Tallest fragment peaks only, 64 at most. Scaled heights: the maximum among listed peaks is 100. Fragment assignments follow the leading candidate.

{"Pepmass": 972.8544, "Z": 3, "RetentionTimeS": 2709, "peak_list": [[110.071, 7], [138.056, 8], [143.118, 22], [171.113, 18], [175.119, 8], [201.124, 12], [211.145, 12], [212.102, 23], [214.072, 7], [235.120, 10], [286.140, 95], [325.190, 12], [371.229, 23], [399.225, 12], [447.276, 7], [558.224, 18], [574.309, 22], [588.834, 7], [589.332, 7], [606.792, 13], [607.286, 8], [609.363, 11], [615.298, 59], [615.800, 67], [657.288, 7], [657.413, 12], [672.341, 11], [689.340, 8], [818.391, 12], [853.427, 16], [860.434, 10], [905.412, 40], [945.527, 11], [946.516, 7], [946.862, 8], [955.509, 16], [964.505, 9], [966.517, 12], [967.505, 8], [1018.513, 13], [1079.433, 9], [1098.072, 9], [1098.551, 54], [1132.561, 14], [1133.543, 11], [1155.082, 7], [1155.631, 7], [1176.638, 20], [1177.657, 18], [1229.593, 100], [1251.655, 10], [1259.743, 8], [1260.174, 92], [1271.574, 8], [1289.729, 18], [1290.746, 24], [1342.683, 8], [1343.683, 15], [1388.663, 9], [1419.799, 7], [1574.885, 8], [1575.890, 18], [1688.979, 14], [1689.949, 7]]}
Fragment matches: 175.12 = y1, 574.31 = y4, 689.34 = y5, 818.39 = y6, 905.41 = y7, 1018.51 = y8, 1132.56 = y9, 1229.59 = y10, 615.30 = y10^2, 1342.68 = y11, 171.11 = b2, 286.14 = b3, 399.23 = b4, 609.36 = b6, 1574.89 = b14, 606.79 = y10-NH3^2, 143.12 = a2, 371.23 = a4, 325.19 = internal IPN, 447.28 = internal LPHV, 657.41 = internal PLLPHV, 110.07 = imm. H, 615.80 = y10^2 isotope
Candidates, best first:
#1 GLDIPLLPHVINYEIPNISEDYVHR - 90%
Modified residues: none
Formula: C134H206N34O39
Monoisotopic mass: 2915.5181 Da
Intensity explained: 50%
Bond coverage: 13 of 24
Residues whose order the peaks leave open: G1-L2, P5-L6, L7-E14, Y22-H24

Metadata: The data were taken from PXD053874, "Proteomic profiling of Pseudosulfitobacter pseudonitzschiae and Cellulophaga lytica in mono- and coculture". Organisms in this study: Cellulophaga lytica and Pseudosulfitobacter pseudonitzschiae. The sample: material: cells from agar colonies; medium: RMAR agar (1.2% agar). The proteins had been digested by trypsin. Acquisition details: instrument Orbitrap Exploris 480, fragmentation HCD.